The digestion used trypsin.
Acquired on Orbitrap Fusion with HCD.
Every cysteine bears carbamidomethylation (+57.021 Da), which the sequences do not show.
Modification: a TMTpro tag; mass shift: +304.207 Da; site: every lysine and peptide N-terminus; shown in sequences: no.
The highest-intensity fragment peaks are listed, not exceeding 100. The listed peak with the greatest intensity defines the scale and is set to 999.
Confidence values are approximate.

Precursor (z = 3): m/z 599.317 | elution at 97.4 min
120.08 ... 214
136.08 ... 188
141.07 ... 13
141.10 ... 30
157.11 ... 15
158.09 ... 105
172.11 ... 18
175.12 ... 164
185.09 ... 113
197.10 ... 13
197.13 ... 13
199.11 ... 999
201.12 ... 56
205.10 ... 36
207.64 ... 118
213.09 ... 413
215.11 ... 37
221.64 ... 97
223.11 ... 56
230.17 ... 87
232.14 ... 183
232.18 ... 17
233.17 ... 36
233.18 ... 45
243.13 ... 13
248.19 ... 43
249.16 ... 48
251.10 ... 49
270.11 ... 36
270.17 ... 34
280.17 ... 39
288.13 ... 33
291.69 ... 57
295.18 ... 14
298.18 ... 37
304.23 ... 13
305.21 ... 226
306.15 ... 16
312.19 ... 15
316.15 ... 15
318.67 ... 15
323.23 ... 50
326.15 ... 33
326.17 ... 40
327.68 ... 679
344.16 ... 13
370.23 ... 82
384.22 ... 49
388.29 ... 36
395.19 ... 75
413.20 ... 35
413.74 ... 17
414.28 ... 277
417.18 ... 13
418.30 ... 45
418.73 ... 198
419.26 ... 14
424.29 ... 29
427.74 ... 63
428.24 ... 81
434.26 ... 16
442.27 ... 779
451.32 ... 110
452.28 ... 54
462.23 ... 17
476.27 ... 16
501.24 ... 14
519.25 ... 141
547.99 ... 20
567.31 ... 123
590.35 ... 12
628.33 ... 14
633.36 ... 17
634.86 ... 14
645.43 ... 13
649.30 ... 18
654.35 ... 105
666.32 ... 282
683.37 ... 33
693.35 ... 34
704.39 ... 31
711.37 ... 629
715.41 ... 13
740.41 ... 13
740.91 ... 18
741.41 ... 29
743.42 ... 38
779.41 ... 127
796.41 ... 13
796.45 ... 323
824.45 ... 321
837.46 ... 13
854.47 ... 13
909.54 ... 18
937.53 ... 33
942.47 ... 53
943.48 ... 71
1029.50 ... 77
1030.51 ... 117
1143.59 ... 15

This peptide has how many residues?
It has 13 residues.

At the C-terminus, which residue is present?
R, that is, arginine.

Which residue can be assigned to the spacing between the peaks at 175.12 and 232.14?
The interval measures 57.02 and matches glycine (G), residue mass 57.02.

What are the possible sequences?
HPDISYIFGTEGR
Assignment confidence: 99%

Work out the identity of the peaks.
y1 (175.12); y2 (232.14); y4 (462.23); y5 (519.25); y6 (666.32); y7 (779.41); y8 (942.47); y9 (1029.50); b1 (442.27); b1^2+ (221.64); b2^2+ (270.17); b3 (654.35); b3^2+ (327.68); b4^2+ (384.22); b5 (854.47); b5^2+ (427.74); y1-H2O (157.11); y1-NH3 (158.09); y2-NH3 (215.11); y3-NH3 (344.16); y4-NH3^2+ (223.11); y5-H2O (501.24); y6-NH3 (649.30); b5-H2O^2+ (418.73); a1 (414.28); PD-CO internal (185.09); IS internal (201.12); FG internal (205.10); PD internal (213.09); SY internal (251.10); FGT-H2O internal (288.13); FGT internal (306.15); DIS internal (316.15); PDI internal (326.17); PDIS internal (413.20); immonium F (120.08); immonium Y (136.08); tag ion (305.21)